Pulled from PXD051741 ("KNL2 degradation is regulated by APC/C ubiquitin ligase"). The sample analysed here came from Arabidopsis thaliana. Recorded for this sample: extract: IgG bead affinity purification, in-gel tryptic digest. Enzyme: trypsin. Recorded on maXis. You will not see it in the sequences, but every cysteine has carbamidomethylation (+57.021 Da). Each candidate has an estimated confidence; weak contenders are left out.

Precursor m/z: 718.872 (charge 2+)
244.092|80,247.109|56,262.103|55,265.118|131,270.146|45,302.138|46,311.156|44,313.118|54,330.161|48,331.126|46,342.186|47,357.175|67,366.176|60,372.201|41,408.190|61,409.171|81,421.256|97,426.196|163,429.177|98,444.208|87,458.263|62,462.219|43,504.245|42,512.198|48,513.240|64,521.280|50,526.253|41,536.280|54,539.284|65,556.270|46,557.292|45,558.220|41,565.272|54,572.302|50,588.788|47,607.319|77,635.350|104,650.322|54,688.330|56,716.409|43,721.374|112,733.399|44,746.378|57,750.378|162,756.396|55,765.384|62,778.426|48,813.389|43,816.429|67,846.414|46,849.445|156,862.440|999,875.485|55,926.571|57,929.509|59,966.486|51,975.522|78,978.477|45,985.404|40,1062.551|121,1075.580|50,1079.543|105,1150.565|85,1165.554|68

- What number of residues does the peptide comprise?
  The peptide has 13 residues.

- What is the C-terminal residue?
  R, arginine.

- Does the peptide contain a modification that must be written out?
  No modifications to list.

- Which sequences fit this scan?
  SSSLSLPTVNFER, confident, 99%

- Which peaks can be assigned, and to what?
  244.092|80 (b3-H2O),247.109|56 (?),262.103|55 (b3),265.118|131 (?),270.146|45 (?),302.138|46 (?),311.156|44 (?),313.118|54 (?),330.161|48 (?),331.126|46 (?),342.186|47 (?),357.175|67 (b4-H2O),366.176|60 (?),372.201|41 (?),408.190|61 (?),409.171|81 (?),421.256|97 (?),426.196|163 (?),429.177|98 (?),444.208|87 (b5-H2O),458.263|62 (?),462.219|43 (b5),504.245|42 (?),512.198|48 (?),513.240|64 (?),521.280|50 (?),526.253|41 (?),536.280|54 (?),539.284|65 (?),556.270|46 (?),557.292|45 (b6-H2O),558.220|41 (?),565.272|54 (y4),572.302|50 (?),588.788|47 (?),607.319|77 (?),635.350|104 (?),650.322|54 (?),688.330|56 (internal-PTVNFE),716.409|43 (?),721.374|112 (?),733.399|44 (?),746.378|57 (?),750.378|162 (?),756.396|55 (?),765.384|62 (y6),778.426|48 (?),813.389|43 (?),816.429|67 (?),846.414|46 (?),849.445|156 (?),862.440|999 (y7),875.485|55 (?),926.571|57 (?),929.509|59 (?),966.486|51 (?),975.522|78 (y8),978.477|45 (?),985.404|40 (?),1062.551|121 (y9),1075.580|50 (?),1079.543|105 (?),1150.565|85 (?),1165.554|68 (?)